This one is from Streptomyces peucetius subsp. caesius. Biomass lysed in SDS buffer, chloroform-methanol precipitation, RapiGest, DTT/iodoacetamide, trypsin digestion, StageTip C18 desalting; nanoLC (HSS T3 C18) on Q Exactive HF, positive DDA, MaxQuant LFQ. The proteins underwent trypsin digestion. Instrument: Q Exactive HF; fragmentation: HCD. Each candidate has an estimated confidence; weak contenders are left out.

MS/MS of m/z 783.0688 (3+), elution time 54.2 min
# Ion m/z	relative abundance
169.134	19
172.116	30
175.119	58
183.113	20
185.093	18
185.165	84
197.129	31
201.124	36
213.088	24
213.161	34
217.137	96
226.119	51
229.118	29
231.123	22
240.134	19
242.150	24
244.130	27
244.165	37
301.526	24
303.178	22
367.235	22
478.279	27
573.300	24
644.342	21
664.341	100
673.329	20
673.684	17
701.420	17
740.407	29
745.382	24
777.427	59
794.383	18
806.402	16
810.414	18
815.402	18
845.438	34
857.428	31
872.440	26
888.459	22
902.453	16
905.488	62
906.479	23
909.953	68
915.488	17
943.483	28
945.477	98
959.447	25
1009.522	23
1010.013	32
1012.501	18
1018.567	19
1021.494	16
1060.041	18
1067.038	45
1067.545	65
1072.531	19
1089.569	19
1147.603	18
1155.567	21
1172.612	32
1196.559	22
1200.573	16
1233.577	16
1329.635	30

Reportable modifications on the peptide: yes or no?
No, none.

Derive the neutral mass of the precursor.
M = (m/z − 1.00728) × 3 = 2346.185 Da.

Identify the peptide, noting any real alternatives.
LDSASERAELQEIQLGEFVGR (confidence 0.99)

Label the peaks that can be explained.
175.12 -> y1, 478.28 -> y4, 664.34 -> y6, 777.43 -> y7, 905.49 -> y8, 1018.57 -> y9, 1147.60 -> y10, 1060.04 -> y19 2+, 229.12 -> b2, 959.45 -> b9, 1072.53 -> b10, 1200.57 -> b11, 1329.64 -> b12, 888.46 -> y8-NH3, 201.12 -> a2

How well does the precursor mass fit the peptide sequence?
Theory gives m/z 783.0678; the error is then +1.3 ppm.

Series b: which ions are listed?
b2, b9, b10, b11 and b12.

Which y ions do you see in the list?
y1, y4, y6, y7, y8, y9, y10 and y19.